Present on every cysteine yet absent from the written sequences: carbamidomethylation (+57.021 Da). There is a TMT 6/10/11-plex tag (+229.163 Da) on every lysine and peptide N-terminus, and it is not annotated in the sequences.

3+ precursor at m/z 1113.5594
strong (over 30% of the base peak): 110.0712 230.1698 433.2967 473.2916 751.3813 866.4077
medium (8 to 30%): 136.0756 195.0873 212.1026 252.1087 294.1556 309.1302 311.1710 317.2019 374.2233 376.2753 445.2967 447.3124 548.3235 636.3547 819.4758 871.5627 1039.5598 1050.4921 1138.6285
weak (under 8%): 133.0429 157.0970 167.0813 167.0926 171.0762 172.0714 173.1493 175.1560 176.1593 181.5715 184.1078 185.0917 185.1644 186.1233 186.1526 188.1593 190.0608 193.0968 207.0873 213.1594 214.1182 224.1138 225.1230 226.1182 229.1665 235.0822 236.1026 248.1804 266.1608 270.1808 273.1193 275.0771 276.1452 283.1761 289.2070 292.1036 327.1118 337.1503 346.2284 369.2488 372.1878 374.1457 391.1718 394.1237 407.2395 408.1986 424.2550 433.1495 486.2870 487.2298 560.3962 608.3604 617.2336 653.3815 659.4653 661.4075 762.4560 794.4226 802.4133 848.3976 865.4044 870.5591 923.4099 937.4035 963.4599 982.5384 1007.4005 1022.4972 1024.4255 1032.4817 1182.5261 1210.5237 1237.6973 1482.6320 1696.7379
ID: SGVYDDPSCTGNVNHGVLVVGYGTLDGK
Probability correct: 99%
Modifications: only the fixed ones | Calculated mass: 3337.6655 Da | Explained intensity: 75% | Cleavages seen: 20 of 27 | Protein match: Cathepsin S (Ctss, O70370) | Taxon: Mus musculus
Explained peaks:
y(1) 376.2753
y(2) 433.2967
y(3) 548.3235
y(4) 661.4075
y(5) 762.4560
y(6) 819.4758
y(7) 982.5384
y(8) 1039.5598
y(9) 1138.6285
y(10) 1237.6973
b(1) 317.2019
b(2) 374.2233
b(3) 473.2916
b(4) 636.3547
b(5) 751.3813
b(6) 866.4077
b(7) 963.4599
b(8) 1050.4921
b(9) 1210.5237
b(12) 1482.6320
b(6)-H2O 848.3976
b(8)-H2O 1032.4817
a(1) 289.2070
a(2) 346.2284
a(3) 445.2967
a(4) 608.3604
a(8) 1022.4972
a(9) 1182.5261
int GV 157.0970
int PS-H2O 167.0813
int HG-CO 167.0926
int GN 172.0714
int PS 185.0917
int VL-CO 185.1644
int NV-CO 186.1233
int HG 195.0873
int VL 213.1594
int NV 214.1182
int NH-CO 224.1138
int NH 252.1087
int GVL 270.1808
int TGN 273.1193
int HGV 294.1556
int NHG 309.1302
int GVLV 369.2488
int TGNV 372.1878
int YDD 394.1237
int HGVL 407.2395
int VNHG 408.1986
int CTGN 433.1495
int PSCTGN 617.2336
immonium H 110.0712
immonium C(cam) 133.0429
immonium Y 136.0756
intact tag 230.1698

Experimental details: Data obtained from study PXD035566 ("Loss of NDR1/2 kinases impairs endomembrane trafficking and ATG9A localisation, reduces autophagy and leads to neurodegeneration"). Source species: Mus musculus. Sample details: strain: C57BL/6J background; material: hippocampus; time: postnatal day 20; extract: total proteome (phospho-enrichment flow-through), high-pH reversed-phase fraction; tmt mix: 5 control and 5 Ndr1/2 double knockout hippocampi; fraction: high-pH fraction 4. Peptides were produced with trypsin as the protease. Acquisition details: instrument Orbitrap Eclipse, fragmentation HCD.